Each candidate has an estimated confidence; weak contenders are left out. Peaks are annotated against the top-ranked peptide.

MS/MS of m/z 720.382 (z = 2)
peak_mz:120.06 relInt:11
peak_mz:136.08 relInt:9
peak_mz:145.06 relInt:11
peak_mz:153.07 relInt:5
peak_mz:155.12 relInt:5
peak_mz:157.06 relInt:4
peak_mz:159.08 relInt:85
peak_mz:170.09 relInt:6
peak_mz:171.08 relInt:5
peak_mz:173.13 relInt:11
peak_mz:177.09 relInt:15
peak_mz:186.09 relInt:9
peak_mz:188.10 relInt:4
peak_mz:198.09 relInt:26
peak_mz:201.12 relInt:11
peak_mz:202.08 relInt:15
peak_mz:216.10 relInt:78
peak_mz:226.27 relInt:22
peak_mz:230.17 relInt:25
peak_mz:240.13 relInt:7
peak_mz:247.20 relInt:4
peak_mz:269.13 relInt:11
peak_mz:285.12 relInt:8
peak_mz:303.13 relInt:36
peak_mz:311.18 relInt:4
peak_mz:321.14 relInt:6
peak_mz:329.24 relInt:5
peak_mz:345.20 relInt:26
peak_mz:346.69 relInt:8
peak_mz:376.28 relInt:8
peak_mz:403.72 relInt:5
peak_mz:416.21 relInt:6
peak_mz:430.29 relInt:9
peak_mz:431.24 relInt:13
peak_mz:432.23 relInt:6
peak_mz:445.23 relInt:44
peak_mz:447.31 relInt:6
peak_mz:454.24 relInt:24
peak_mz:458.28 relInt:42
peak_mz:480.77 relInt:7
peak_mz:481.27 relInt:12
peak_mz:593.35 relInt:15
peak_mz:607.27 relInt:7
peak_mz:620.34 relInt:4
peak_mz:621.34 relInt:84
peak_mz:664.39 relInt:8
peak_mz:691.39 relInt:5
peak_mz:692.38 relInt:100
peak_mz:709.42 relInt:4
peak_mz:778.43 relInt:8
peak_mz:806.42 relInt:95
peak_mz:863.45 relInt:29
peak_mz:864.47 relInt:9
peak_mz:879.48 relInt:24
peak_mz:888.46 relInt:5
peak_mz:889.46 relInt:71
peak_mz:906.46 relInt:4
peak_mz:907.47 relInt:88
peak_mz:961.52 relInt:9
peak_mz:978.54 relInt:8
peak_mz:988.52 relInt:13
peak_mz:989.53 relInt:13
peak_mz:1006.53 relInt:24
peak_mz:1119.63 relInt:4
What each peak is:
120.06: y1
177.09: y2
321.14: y4
345.20: b1
458.28: b2
621.34: b3
692.38: b4
806.42: b5
907.47: b6
1006.53: b7
1119.63: b8
159.08: y2-H2O
216.10: y3-H2O
303.13: y4-H2O
416.21: y5-H2O
889.46: b6-H2O
988.52: b7-H2O
430.29: a2
593.35: a3
664.39: a4
778.43: a5
879.48: a6
978.54: a7
145.06: int. SG
173.13: int. TV-CO
186.09: int. AN
201.12: int. TV
202.08: int. SGG
136.08: immonium Y
230.17: cleaved tag
989.53: b7-H2O 13C
Assignment: [TMT6plex]-DLYANTVLSGGT
ID confidence: 99%
Close rivals: -
Mods: a TMT 6/10/11-plex tag on the N-terminus
Monoisotopic mass: 1438.7507 Da
Intensity explained: 75%
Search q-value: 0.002
Specificity: one end was not made by the enzyme

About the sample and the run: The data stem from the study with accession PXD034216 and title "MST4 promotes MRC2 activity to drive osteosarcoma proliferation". Sample organism: Homo sapiens. Digestion was done with trypsin. Instrument: Orbitrap Fusion (fragmentation by HCD).